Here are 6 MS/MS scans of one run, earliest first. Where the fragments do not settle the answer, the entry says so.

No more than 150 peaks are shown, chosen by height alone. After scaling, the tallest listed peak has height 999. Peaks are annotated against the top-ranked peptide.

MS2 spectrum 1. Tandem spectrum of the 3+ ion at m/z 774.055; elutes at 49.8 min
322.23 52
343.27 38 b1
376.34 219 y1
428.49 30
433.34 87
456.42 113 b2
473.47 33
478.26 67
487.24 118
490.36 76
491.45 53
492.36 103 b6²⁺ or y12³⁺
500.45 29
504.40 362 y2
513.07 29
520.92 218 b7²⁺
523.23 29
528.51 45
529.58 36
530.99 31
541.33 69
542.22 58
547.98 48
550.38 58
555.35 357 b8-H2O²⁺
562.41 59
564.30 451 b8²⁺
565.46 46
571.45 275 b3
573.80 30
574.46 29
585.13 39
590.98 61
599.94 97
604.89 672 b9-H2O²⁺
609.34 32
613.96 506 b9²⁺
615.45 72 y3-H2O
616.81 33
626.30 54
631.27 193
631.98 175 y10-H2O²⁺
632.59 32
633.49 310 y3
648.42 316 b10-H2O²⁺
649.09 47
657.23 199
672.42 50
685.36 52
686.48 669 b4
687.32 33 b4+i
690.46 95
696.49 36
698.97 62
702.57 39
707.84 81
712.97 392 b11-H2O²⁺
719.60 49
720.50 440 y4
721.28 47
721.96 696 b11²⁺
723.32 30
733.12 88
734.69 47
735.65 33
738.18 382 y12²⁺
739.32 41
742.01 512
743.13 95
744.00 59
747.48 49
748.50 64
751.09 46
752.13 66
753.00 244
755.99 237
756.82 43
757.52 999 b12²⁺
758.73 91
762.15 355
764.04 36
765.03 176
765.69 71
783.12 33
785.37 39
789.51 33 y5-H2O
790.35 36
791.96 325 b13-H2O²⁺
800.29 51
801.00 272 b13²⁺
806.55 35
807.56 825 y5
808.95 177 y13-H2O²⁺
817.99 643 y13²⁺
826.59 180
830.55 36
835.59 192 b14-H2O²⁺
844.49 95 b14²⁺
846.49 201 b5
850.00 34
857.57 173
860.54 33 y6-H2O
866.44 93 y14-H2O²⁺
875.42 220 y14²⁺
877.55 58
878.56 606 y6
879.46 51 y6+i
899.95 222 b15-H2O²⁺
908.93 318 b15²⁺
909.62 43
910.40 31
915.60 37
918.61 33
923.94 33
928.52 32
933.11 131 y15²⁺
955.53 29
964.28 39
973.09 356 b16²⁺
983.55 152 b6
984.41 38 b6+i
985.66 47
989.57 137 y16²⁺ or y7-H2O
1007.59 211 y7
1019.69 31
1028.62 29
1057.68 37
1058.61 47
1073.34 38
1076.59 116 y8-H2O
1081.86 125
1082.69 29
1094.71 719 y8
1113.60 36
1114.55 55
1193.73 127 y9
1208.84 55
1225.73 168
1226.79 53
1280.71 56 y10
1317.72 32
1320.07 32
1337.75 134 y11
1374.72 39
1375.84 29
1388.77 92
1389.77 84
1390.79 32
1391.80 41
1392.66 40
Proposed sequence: [+229.1629]-LIN[+0.9840]DC[+57.0215]HGSVSEASSEQK[+229.1629] (prob. 99%)
Elemental formula: C90[13C]8H160N24[15N]2O36S | Explained intensity: 67% | Observed mass: 2319.143 Da

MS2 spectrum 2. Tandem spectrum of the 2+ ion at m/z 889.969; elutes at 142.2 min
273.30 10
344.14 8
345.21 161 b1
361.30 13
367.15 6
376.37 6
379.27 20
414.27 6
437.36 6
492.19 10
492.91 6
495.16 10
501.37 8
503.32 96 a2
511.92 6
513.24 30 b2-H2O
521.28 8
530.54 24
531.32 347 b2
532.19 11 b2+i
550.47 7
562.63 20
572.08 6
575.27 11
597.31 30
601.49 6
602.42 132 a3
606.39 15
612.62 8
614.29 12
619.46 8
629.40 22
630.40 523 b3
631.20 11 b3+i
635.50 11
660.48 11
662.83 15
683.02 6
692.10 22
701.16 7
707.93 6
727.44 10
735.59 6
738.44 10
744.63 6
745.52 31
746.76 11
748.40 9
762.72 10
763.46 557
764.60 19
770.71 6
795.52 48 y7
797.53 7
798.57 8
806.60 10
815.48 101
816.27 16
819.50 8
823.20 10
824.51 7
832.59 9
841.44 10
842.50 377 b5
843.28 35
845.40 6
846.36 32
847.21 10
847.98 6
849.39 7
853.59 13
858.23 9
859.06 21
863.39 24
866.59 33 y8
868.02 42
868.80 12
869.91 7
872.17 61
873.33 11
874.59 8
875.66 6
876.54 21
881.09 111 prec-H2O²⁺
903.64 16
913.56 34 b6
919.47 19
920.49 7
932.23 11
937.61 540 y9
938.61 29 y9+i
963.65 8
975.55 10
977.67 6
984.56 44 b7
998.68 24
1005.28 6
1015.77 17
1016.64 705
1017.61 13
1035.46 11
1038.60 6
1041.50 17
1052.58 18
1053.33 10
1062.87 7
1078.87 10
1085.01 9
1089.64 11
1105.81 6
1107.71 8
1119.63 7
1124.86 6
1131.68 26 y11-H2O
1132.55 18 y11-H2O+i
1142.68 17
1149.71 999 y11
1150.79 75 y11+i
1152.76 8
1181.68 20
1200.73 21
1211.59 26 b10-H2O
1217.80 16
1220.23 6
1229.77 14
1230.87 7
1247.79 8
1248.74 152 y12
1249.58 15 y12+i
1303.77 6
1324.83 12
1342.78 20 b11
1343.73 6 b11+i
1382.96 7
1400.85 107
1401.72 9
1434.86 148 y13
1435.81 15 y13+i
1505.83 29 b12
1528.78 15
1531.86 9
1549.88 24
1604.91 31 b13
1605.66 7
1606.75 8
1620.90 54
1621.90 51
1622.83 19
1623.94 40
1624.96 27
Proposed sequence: [+229.1629]-DWVPDAAGTSLYVR (prob. 99%)
Elemental formula: C78[13C]4H124N19[15N]O24 | Explained intensity: 57% | Observed mass: 1777.923 Da

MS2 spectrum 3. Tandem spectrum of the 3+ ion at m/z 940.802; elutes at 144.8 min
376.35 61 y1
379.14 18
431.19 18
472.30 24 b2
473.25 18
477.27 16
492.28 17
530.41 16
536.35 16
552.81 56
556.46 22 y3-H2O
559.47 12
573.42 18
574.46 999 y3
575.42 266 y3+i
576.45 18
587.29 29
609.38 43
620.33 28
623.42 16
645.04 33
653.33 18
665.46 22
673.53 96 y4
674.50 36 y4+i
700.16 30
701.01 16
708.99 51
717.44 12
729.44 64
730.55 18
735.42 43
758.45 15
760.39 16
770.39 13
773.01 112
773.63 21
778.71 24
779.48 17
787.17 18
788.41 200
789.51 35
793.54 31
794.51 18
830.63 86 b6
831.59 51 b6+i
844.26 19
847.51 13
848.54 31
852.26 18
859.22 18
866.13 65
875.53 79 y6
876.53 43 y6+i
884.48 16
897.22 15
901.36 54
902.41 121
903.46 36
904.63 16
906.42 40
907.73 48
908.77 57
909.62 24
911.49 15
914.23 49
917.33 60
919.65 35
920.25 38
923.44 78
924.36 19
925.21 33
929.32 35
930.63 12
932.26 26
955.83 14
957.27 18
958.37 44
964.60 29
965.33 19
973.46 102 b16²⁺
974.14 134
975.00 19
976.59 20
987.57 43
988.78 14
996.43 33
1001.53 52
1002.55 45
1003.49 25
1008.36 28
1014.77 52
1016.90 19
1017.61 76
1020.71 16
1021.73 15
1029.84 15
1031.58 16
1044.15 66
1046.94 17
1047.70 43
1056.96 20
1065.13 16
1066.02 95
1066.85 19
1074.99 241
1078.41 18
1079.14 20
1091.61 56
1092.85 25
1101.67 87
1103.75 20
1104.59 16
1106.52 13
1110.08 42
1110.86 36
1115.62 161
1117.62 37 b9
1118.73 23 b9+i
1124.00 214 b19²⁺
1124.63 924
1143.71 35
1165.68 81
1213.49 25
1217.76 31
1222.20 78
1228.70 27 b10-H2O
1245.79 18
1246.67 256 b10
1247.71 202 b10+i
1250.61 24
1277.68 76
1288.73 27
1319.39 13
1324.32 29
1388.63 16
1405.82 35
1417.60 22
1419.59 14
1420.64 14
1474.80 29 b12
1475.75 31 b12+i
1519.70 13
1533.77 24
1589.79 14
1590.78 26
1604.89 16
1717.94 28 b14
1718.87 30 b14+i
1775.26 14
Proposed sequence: [+229.1629]-LESGLTN[+0.9840]GDEPMDQDLSDVPTK[+229.1629] (prob. 90%)
Elemental formula: C113[13C]8H196N26[15N]2O46S | Explained intensity: 33% | Observed mass: 2819.384 Da

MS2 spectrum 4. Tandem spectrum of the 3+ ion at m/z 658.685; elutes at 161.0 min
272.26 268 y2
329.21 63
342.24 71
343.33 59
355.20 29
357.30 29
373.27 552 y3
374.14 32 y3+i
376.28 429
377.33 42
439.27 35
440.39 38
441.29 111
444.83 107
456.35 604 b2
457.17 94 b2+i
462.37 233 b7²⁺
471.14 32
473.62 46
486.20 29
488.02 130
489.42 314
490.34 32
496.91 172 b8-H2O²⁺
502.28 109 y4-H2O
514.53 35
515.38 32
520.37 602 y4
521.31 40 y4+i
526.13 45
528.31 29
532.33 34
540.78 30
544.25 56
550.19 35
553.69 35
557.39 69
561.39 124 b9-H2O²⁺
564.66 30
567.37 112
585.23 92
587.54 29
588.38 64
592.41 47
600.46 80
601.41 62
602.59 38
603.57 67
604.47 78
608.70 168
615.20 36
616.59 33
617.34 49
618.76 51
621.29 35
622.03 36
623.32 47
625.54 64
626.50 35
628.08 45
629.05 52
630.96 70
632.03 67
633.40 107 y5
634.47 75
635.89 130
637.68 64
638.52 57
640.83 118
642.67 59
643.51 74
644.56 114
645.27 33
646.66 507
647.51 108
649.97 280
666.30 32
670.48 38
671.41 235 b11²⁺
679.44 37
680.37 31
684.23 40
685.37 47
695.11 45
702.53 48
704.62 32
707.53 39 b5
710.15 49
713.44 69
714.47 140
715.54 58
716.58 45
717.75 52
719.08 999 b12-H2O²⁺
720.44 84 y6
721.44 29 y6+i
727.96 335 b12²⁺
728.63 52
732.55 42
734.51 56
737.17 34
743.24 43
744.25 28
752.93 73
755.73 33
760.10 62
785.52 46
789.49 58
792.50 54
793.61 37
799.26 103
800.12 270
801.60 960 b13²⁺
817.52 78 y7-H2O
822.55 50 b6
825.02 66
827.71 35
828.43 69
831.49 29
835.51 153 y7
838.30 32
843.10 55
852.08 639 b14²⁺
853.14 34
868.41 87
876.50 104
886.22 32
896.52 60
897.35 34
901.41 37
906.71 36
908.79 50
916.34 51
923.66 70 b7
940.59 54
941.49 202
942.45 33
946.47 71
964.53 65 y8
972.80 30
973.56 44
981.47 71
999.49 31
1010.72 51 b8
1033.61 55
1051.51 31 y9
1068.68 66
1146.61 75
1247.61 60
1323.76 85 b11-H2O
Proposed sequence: [+229.1629]-LLPPGDTSEDSLFTPR (prob. 99%)
Elemental formula: C85[13C]4H141N20[15N]O29 | Explained intensity: 45% | Observed mass: 1973.033 Da

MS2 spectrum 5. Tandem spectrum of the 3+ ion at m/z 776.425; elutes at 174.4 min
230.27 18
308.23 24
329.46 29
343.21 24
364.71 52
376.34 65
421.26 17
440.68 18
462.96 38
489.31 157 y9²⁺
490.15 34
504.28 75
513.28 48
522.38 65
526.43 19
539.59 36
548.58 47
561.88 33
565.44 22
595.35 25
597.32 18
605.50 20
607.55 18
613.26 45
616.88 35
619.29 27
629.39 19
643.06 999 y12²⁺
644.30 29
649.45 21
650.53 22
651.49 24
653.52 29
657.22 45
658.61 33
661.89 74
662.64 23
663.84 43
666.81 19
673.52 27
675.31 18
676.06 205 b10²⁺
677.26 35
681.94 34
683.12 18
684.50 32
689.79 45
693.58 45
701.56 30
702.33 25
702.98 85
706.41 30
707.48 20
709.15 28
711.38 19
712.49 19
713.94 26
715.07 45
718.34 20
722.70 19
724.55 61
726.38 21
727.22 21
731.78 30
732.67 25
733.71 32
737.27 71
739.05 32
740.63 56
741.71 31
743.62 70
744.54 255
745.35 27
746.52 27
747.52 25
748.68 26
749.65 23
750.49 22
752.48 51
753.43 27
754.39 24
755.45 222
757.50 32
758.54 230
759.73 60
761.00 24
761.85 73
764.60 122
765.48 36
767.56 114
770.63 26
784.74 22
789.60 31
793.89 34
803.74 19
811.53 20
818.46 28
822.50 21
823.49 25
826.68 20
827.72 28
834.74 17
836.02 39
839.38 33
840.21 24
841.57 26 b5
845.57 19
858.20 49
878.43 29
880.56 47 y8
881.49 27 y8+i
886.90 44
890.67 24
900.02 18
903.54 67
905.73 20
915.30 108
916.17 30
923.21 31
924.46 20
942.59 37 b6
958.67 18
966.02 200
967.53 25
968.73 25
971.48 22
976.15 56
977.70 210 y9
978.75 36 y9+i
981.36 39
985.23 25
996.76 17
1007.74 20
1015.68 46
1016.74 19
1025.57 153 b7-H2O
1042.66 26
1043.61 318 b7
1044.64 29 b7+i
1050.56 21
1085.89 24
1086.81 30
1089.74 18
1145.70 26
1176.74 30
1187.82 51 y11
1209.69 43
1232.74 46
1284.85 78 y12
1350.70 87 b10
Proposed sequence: [+229.1629]-N[+0.9840]HMDITTPPLPPVAPEVLR (prob. 95%)
Elemental formula: C102[13C]4H172N25[15N]O30S | Explained intensity: 32% | Observed mass: 2326.253 Da

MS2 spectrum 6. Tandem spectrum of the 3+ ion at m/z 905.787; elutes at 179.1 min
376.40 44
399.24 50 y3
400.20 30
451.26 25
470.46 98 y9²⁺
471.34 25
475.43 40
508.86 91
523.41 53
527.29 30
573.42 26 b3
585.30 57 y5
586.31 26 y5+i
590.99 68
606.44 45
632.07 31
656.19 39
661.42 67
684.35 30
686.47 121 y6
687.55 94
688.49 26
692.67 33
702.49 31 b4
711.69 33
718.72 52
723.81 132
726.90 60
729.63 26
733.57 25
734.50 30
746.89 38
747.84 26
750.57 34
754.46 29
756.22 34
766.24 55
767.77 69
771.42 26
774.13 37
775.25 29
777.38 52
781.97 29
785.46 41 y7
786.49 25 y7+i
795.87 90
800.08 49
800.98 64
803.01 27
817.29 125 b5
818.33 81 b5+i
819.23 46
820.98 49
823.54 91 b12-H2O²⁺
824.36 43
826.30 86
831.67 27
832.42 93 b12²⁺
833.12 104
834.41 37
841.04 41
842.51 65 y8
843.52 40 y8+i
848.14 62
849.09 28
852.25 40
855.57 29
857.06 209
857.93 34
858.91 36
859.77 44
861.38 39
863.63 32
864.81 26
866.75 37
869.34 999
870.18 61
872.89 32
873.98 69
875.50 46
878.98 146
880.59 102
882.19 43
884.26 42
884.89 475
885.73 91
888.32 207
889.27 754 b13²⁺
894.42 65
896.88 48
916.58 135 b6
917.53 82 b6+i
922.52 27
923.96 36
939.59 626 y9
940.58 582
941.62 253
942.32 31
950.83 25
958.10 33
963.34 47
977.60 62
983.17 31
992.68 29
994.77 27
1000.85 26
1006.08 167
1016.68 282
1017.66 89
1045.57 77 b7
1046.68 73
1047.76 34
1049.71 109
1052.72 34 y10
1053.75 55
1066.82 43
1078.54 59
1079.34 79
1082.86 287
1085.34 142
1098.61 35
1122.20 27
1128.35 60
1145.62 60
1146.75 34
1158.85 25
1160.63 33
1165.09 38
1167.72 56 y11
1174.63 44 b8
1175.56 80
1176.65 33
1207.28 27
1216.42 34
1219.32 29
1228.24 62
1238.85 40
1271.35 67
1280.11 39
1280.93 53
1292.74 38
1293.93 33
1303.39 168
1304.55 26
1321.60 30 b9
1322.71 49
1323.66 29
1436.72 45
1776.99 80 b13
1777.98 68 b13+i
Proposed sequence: [+229.1629]-ETIEDVEEM[+15.9949]LNN[+0.9840]LPGVTSVHSR (prob. 65%); [+229.1629]-ETIEDVEEM[+15.9949]LN[+0.9840]NLPGVTSVHSR (prob. 15%)
The peaks do not settle the modification site.
Observed mass: 2714.339 Da

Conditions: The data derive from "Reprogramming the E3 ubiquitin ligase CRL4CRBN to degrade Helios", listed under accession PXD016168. The sample is from Homo sapiens. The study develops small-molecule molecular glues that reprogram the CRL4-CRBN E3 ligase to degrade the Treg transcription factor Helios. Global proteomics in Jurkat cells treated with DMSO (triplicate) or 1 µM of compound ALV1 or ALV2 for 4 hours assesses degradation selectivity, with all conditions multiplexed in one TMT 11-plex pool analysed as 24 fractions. Sample conditions: run type: fraction series; strain: Jurkat; material: cells; health: T-cell acute lymphoblastic leukemia cell line; time: 4 hours; tmt channels: vehicle (DMSO) x3, ALV1 1 µM, ALV2 1 µM; fraction: 20. The peptides result from digestion with trypsin. The fragmentation method was CID, and the measurements were made on Orbitrap Fusion Lumos. MS2 resolution: low (0.5 m/z tolerance).